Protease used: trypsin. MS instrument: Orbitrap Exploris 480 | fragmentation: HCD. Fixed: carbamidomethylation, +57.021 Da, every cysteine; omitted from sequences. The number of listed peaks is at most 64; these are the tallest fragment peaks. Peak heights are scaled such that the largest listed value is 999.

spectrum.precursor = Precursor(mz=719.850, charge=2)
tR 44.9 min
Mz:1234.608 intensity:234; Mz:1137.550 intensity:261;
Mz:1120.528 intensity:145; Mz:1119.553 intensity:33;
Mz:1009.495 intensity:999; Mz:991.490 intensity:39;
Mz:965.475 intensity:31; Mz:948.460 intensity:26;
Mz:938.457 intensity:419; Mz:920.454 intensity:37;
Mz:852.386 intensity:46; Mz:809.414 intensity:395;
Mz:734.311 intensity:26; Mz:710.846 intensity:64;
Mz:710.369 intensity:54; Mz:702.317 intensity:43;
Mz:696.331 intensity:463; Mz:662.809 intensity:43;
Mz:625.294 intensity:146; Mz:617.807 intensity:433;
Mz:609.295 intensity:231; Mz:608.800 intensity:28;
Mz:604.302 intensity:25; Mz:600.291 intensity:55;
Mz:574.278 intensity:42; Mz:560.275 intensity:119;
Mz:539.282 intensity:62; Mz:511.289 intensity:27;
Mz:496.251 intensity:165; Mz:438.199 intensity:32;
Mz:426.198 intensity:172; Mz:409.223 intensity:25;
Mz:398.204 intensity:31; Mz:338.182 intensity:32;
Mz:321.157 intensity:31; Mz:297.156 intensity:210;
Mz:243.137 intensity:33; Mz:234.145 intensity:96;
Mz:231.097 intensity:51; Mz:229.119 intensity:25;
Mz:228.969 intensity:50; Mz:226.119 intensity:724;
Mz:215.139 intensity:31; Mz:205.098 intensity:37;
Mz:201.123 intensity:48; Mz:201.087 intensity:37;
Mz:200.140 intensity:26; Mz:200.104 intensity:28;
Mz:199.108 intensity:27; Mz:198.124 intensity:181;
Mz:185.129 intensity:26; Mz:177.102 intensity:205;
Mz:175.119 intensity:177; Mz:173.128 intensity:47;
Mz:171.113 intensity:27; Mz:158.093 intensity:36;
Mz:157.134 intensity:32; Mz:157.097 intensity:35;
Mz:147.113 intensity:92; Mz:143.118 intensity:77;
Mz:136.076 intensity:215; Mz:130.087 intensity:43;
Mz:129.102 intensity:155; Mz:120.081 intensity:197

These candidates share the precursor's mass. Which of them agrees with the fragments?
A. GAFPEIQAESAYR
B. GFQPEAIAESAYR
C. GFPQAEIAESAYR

C (GFPQAEIAESAYR). Counting the matched b and y ions gives 6 for A, 11 for B and 13 for C.

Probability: 0.99
What each peak is: y9 at 1009.495; PQ internal at 226.119; y6 at 696.331; y11++ at 617.807; y8 at 938.457; y7 at 809.414; y10 at 1137.550; y11 at 1234.608; y11-NH3++ at 609.295; imm(Y) at 136.076; PQA internal at 297.156; a2 at 177.102; imm(F) at 120.081; PQ-CO internal at 198.124; y1 at 175.119; PQAE internal at 426.198; y4 at 496.251; y5 at 625.294; y10-NH3 at 1120.528; y10-H2O++ at 560.275; precursor-H2O++ at 710.846; PQAEI internal at 539.282; y9-H2O at 991.490; y8-H2O at 920.454; AE internal at 201.087; b2 at 205.098; y1-NH3 at 158.093; IA-CO internal at 157.134; y2 at 338.182; y2-NH3 at 321.157; y11-H2O++ at 608.800; QA internal at 200.104; IA internal at 185.129; y3 at 409.223